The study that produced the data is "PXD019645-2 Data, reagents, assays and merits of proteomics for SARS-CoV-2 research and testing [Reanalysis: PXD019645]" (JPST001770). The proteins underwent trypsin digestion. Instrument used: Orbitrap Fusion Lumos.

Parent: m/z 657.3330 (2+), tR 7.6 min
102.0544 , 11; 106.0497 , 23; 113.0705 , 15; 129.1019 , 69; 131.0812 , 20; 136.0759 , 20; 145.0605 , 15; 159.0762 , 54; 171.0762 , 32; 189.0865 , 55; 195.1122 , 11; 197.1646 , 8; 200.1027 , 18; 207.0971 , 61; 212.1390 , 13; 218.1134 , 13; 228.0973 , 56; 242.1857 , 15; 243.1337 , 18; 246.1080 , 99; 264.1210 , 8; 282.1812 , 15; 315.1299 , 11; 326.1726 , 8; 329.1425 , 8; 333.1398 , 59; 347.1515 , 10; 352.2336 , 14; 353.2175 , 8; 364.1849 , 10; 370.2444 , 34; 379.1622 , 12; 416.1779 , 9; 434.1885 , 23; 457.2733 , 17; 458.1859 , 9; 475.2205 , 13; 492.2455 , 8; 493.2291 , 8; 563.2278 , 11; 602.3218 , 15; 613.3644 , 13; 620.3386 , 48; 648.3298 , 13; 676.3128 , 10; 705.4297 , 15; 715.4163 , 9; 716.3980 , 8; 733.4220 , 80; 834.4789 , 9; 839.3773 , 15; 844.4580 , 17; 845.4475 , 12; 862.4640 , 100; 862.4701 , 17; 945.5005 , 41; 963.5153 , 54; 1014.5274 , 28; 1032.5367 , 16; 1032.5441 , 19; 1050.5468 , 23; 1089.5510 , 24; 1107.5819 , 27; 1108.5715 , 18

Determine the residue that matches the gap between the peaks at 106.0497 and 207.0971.
The step is 101.0474; threonine (T) has residue mass 101.0477 and matches it.

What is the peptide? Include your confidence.
KLQSYLETSGTS
Reliability: secure
Also possible: -

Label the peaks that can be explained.
imm E at 102.05, y1 at 106.05, internal-GT-CO at 131.08, imm Y at 136.08, internal-SG at 145.06, internal-GT at 159.08, y2-H2O at 189.09, y2 at 207.10, b2 at 242.19, internal-LE at 243.13, y3-H2O at 246.11, y3 at 264.12, y4-H2O at 333.14, b3-H2O at 352.23, b3-NH3 at 353.22, internal-SYL at 364.18, b3 at 370.24, internal-QSY at 379.16, y5-H2O at 434.19, b4 at 457.27, internal-LQSY at 492.25, internal-SYLE at 493.23, y6-H2O at 563.23, b5 at 620.34, precursor-H2O²⁺ at 648.33, y7-H2O at 676.31, a6 at 705.43, b6-H2O at 715.42, b6-NH3 at 716.40, b6 at 733.42, y8-H2O at 839.38, b7-H2O at 844.46, b7 at 862.46, b8-H2O at 945.50, b8 at 963.52, b9-H2O at 1032.54, b9 at 1050.55, b10-H2O at 1089.55

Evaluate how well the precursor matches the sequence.
Calculated m/z 657.3328 implies an error of +0.3 ppm.

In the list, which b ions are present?
b2, b3, b4, b5, b6, b7, b8 and b9.

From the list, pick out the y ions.
y1, y2 and y3.